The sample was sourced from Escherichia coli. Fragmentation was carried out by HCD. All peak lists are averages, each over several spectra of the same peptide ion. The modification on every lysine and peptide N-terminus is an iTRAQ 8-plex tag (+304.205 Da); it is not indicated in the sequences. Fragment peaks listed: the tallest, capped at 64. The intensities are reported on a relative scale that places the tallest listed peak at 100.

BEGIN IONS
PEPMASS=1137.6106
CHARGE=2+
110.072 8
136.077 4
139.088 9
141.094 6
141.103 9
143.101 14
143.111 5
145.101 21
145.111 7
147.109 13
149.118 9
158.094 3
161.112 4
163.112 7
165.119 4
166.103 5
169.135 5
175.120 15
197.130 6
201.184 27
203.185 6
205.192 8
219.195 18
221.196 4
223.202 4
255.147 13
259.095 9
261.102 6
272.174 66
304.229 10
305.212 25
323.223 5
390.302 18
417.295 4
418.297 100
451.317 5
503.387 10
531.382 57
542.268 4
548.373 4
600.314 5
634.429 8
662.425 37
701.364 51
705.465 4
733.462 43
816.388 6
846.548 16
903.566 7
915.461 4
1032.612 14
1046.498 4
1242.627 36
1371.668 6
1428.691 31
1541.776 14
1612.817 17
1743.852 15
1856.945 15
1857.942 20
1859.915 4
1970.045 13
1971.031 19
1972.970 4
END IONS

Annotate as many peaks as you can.
175.120,y1
272.174,y2
600.314,y5
701.364,y6
816.388,y7
915.461,y8
1046.498,y9
1242.627,y11
1371.668,y12
1428.691,y13
1541.776,y14
1612.817,y15
1743.852,y16
1856.945,y17
418.297,b1
531.382,b2
662.425,b3
733.462,b4
846.548,b5
903.566,b6
1032.612,b7
158.094,y1-NH3
255.147,y2-NH3
390.302,a1
503.387,a2
634.429,a3
705.465,a4
169.135,int PV-CO
197.130,int PV
542.268,int PVMVD
305.212,whole tag
1857.942,y17+i

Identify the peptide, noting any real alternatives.
LLMAIGEPVMVDTAQEPR - high

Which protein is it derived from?
Serine/threonine kinase YeaG (yeaG, P0ACY3), residues 42 to 59.

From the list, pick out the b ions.
b1, b2, b3, b4, b5, b6 and b7.

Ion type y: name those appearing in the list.
y1, y2, y5, y6, y7, y8, y9, y11, y12, y13, y14, y15, y16 and y17.